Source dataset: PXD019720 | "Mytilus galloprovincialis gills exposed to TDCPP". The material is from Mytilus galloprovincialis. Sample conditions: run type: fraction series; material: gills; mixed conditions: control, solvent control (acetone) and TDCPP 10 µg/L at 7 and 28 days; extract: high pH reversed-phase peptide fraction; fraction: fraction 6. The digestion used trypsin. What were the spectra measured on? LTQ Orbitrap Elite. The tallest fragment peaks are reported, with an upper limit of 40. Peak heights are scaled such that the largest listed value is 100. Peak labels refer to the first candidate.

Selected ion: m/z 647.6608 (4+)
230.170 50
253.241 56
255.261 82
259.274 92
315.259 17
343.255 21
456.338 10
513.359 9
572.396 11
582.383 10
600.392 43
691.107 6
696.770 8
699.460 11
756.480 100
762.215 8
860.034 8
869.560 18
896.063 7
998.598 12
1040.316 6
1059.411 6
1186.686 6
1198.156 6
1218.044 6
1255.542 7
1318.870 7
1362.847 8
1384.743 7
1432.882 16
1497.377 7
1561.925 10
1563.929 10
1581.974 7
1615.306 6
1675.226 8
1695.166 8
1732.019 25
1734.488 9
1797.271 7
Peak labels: 230.170 intact tag | 315.259 a1 | 343.255 b1 | 456.338 b2 | 513.359 b3 | 572.396 a4 | 582.383 b4-H2O | 600.392 b4 | 699.460 b5 | 756.480 b6 | 860.034 y9++ | 869.560 b7 | 998.598 b8 | 1384.743 b12
Best match: (tmt)-IIGSVGIEAEADK(tmt)IK(tmt)K(tmt)
ID confidence: secure, 99%
Modifications: a TMT 6/10/11-plex tag on the N-terminus, a TMT 6/10/11-plex tag on K13, a TMT 6/10/11-plex tag on K15 and a TMT 6/10/11-plex tag on K16
Theoretical neutral mass: 2586.6132 Da
Mass error: +0.4 ppm
Matched intensity: 44%
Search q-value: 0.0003
Measured neutral mass: 2586.614 Da
Order not shown by the fragments: A9-D12, K13-K16